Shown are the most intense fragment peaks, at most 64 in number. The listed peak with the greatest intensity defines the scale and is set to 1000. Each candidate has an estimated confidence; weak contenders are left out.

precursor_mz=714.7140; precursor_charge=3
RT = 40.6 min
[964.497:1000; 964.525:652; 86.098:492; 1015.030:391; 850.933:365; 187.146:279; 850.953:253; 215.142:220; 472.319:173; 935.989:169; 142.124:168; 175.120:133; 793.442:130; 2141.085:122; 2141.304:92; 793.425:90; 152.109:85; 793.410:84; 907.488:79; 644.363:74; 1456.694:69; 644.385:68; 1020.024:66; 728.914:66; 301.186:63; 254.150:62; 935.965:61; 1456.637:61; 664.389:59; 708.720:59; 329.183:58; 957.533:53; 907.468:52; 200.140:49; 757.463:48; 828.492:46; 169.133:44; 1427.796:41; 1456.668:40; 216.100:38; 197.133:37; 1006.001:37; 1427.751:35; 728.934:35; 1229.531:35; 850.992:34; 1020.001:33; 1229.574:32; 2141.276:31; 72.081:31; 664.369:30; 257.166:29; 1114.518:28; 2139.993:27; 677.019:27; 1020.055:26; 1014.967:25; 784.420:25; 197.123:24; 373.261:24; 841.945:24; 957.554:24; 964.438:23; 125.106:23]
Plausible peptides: {"LTGGIDEETLREALGDVVVR": "99%"}
PTMs: none
Chemical formula: C91H156N26O33
Calculated monoisotopic mass: 2141.1328 Da
Matched intensity: 59%
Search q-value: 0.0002
Protein match: C-domain type II peptide synthetase (Q8GMG2)
Organism: Streptomyces globisporus
Precursor neutral mass: 2141.120 Da
Stretches of unproven order: T9-R11, G15-D16
Identified fragments: 175.120 = y1, 373.261 = y3, 472.319 = y4, 644.363 = y6, 757.463 = y7, 828.492 = y8, 957.533 = y9, 664.389 = y12++, 728.914 = y13++, 793.425 = y14++, 850.953 = y15++, 907.488 = y16++, 935.989 = y17++, 964.497 = y18++, 1015.030 = y19++, 215.142 = b2, 329.183 = b4, 784.420 = y14-H2O++, 841.945 = y15-H2O++, 254.150 = b3-H2O, 187.146 = a2, 301.186 = a4, 708.720 = precursor-H2O+++, 216.100 = internal-TGG, 72.081 = imm V, 86.098 = imm L/I

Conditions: Sample: Streptomyces globisporus. Recorded for this sample: material: mycelium; setting: rhizosphere isolate of wild medicinal plants; medium: ISP-4 broth; time: 3 days growth; extract: intracellular proteins, tryptic digest. Enzyme used for proteolysis: trypsin. MS used: TripleTOF 5600.